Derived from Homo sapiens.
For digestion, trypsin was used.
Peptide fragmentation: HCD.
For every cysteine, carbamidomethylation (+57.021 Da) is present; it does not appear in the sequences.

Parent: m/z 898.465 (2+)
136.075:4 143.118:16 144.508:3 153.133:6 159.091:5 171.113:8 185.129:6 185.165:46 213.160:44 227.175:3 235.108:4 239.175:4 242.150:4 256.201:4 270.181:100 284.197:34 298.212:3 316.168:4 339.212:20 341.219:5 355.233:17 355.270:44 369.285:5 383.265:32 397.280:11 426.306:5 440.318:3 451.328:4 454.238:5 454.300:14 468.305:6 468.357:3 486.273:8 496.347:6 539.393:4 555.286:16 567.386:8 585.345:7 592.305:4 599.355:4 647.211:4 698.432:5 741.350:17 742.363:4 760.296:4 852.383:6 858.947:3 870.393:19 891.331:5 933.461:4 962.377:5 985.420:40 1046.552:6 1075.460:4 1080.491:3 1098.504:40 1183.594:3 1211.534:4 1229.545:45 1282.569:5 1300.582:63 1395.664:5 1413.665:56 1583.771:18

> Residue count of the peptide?
Length: 16 residues.

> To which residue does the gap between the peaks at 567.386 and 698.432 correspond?
Spacing 131.046 -> methionine (M), residue mass 131.040.

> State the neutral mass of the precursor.
1794.915 Da, where the mass equals 2 times (m/z − 1.00728).

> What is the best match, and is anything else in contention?
VLGILAMIDEGETDWK[Label:13C(6)]
Certainty: near certain

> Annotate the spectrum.
- internal LG-CO, 143.12
- y1, 153.13
- imm. W, 159.09
- internal LG, 171.11
- internal LA, 185.13
- a2, 185.17
- b2, 213.16
- internal IL, 227.18
- b3, 270.18
- internal LGI, 284.20
- internal ILA, 298.21
- internal LAM, 316.17
- y2, 339.21
- internal GILA, 355.23
- a4, 355.27
- b4, 383.27
- internal LGIL, 397.28
- y3, 454.24
- a5, 468.36
- b5, 496.35
- a6, 539.39
- y4, 555.29
- b6, 567.39
- b7, 698.43
- y6, 741.35
- y6+i, 742.36
- y7-H2O, 852.38
- y7, 870.39
- y8, 985.42
- y9-H2O, 1080.49
- y9, 1098.50
- y10-H2O, 1211.53
- y10, 1229.55
- y11-H2O, 1282.57
- y11, 1300.58
- y12-H2O, 1395.66
- y12, 1413.67
- y14, 1583.77

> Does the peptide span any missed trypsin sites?
It has none.

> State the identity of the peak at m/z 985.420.
m/z 985.420 = y8; the last 8 residues (DEGETDWK), charge 1+.

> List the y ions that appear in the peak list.
y1, y2, y3, y4, y6, y7, y8, y9, y10, y11, y12 and y14.